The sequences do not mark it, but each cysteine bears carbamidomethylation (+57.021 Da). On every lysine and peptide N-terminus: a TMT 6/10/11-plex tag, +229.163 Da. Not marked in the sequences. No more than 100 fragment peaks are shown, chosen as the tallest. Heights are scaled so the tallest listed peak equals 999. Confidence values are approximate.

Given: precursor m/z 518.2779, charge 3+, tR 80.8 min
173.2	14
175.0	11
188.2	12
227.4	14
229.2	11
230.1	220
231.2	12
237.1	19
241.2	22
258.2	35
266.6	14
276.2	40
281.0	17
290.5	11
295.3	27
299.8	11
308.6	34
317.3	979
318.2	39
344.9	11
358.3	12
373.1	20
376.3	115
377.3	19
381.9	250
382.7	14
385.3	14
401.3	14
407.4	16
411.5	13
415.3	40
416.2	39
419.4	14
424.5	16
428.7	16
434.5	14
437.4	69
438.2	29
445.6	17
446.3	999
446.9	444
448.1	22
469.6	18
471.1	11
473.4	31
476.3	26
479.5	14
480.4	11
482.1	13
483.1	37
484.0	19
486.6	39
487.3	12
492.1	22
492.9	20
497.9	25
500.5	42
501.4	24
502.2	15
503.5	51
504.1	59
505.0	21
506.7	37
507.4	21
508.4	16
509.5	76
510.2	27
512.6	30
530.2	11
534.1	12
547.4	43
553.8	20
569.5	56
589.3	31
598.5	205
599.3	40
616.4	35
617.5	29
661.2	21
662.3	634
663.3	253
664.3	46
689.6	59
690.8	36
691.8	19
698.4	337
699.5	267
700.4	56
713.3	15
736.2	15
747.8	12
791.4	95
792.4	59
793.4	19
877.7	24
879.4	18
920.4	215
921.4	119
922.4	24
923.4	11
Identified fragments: 376.3 (y1), 317.3 (y3²⁺), 381.9 (y4²⁺), 446.3 (y5²⁺), 569.5 (y7²⁺), 547.4 (b2), 662.3 (b3), 791.4 (b4), 920.4 (b5), 589.3 (b7²⁺), 616.4 (y3-NH3), 377.3 (y1 13C), 663.3 (b3 13C), 792.4 (b4 13C), 921.4 (b5 13C)
Possible peptides:
- WMDEETRK [0.99]
Modifications: only the fixed ones
Mass error: -0.2 ppm
Cleavages seen: 6 of 7
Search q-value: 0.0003
Source protein: Endothelin-converting enzyme 1 (ECE1, P42892)
Position in protein: 484-491
Species: Homo sapiens
Precursor neutral mass: 1551.812 Da
Order taken from the database: T6-R7

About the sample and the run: Sampled organism(s): Homo sapiens. The proteins were cleaved with trypsin. Fragmentation: CID; instrument: Orbitrap Fusion. The fragment scans are low resolution (about ±0.5 m/z).